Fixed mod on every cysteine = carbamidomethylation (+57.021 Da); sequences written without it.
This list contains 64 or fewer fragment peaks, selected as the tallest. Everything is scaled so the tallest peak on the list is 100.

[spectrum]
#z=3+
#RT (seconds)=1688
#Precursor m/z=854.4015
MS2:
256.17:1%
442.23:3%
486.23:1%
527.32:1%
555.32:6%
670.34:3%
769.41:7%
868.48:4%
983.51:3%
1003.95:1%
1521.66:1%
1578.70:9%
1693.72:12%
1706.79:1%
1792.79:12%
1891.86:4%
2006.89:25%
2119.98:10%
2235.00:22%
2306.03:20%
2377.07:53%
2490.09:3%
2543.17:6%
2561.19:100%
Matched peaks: 1521.66 y13; 1578.70 y14 +G; 1693.72 y15 +D; 1792.79 y16 +V; 1891.86 y17 +V; 2006.89 y18 +D; 1003.95 y18²⁺; 2119.98 y19 +I; 2235.00 y20 +D; 2306.03 y21 +A; 2377.07 y22 +A; 256.17 b3 +AIA; 442.23 b5 +AD; 555.32 b6 +I; 670.34 b7 +D; 769.41 b8 +V; 868.48 b9 +V; 983.51 b10 +D; 527.32 a6; 2561.19 parent
Candidate: AIAADIDVVDGPNDEGEM[Oxidation]FERPGK
Est. probability: 0.90
PTMs: oxidation on M18
Intensity explained: 96%
Bond coverage: 10 of 23
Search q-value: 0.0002
Neutral mass: 2560.183 Da
Residues whose order the peaks leave open: A1-I2, P12-K24

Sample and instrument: The origin of the sample is Phytophthora nicotianae. Sample conditions: material: zoospore flagella membrane fraction; time: zoospore stage; medium: V8 liquid medium, then 2% water agar for 7 days, zoospores released in water; extract: membrane-enriched (Mem-PER), SDS-PAGE gel band in-gel tryptic digest. Proteolysis was carried out with trypsin. The data come from timsTOF Pro.